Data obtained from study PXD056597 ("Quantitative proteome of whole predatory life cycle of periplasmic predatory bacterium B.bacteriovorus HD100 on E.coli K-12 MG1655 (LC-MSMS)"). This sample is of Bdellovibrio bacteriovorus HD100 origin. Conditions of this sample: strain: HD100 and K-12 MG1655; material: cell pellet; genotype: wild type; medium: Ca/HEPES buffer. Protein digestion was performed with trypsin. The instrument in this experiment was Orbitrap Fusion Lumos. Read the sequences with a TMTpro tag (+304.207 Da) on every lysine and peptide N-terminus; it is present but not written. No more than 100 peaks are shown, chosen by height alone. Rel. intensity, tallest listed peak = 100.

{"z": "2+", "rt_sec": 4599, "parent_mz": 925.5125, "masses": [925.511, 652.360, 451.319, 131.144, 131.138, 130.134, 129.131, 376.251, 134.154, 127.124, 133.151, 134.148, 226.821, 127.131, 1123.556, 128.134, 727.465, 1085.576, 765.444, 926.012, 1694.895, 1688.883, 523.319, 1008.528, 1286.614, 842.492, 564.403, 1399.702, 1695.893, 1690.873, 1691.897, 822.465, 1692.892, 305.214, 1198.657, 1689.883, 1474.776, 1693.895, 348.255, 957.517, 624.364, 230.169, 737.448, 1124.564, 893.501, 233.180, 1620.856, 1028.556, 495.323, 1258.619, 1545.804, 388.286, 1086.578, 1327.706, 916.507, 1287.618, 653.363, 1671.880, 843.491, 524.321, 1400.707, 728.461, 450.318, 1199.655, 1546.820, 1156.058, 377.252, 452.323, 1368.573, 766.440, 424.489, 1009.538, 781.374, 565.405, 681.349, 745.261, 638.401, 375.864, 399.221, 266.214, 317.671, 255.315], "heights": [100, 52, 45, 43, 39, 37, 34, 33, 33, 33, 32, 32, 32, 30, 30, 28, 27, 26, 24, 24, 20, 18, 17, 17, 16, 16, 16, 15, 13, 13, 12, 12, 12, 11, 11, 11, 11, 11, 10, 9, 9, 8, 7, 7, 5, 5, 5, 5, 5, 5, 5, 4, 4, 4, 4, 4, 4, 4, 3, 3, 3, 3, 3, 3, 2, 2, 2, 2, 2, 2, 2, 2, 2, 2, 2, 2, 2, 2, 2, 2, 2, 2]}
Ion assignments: [(451.319, "y1"), (564.403, "y2"), (727.465, "y3"), (842.492, "y4"), (957.517, "y5"), (1028.556, "y6"), (1085.576, "y7"), (1198.657, "y8"), (1327.706, "y9"), (1474.776, "y10"), (376.251, "b1"), (523.319, "b2"), (652.360, "b3"), (765.444, "b4"), (822.465, "b5"), (893.501, "b6"), (1008.528, "b7"), (1123.556, "b8"), (1286.614, "b9"), (1399.702, "b10"), (348.255, "a1"), (495.323, "a2"), (624.364, "a3"), (737.448, "a4"), (1258.619, "a9"), (916.507, "precursor-H2O²⁺"), (925.511, "precursor²⁺"), (305.214, "intact tag"), (127.124, "reporter"), (127.131, "reporter"), (128.134, "reporter"), (129.131, "reporter"), (130.134, "reporter"), (131.138, "reporter"), (131.144, "reporter"), (133.151, "reporter"), (134.148, "reporter"), (134.154, "reporter"), (377.252, "b1 iso1"), (452.323, "y1 iso1"), (524.321, "b2 iso1"), (565.405, "y2 iso1"), (653.363, "b3 iso1"), (843.491, "y4 iso1"), (926.012, "precursor²⁺ iso1"), (1009.538, "b7 iso1"), (1086.578, "y7 iso1"), (1124.564, "b8 iso1"), (1199.655, "y8 iso1"), (1287.618, "b9 iso1"), (1400.707, "b10 iso1")]
Candidates, best first:
1. AFEIGADDYIK (prob. 99%)
Molecular formula: C73[13C]14H134N14[15N]4O25 | Mass error: -0.8 ppm | Matched intensity: 82% | Protein match: Putative transcriptional regulator PhoB-like (Bd0374, Q6MQT6) | Location: 135-145 | Order taken from the database: none